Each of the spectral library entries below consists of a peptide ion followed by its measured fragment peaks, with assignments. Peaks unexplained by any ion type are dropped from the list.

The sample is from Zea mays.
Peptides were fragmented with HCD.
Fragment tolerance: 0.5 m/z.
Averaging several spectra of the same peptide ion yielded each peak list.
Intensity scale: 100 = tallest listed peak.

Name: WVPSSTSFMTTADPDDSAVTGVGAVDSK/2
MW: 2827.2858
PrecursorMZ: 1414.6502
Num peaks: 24
234.1 48 y2
258.2 17 a2
286.2 17 b2
349.3 28 y3
355.2 19 a3
442.4 15 a4
448.3 17 y4
557.3 14 b5
576.4 72 y6
577.4 26 y6 13C
675.5 20 y7
732.5 40 y8
733.5 16 y8 13C
833.4 68 y9
834.5 24 y9 13C
932.5 19 y10
1090.7 34 y12
1091.7 18 y12 13C
1127.6 21 y23-H2O^2+
1205.7 16 y13
1417.8 100 y15
1418.8 48 y15 13C
1532.8 27 y16
1533.9 18 y16 13C
Assignment confidence: high, 99%

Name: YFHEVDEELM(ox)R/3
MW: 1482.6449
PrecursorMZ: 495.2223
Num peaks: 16
322.2 69 y2
396.3 17 b6^2+
435.3 100 y3
448.3 77 b3
546.4 30 y4-H2O
549.4 19 a4
559.3 13 b4-H2O
577.4 72 b4
648.4 14 a5
676.4 46 b5
693.4 24 y5
791.4 48 b6
808.5 17 y6
892.5 7 a7
920.5 25 b7
921.5 15 b7 13C
Assignment confidence: high, 99%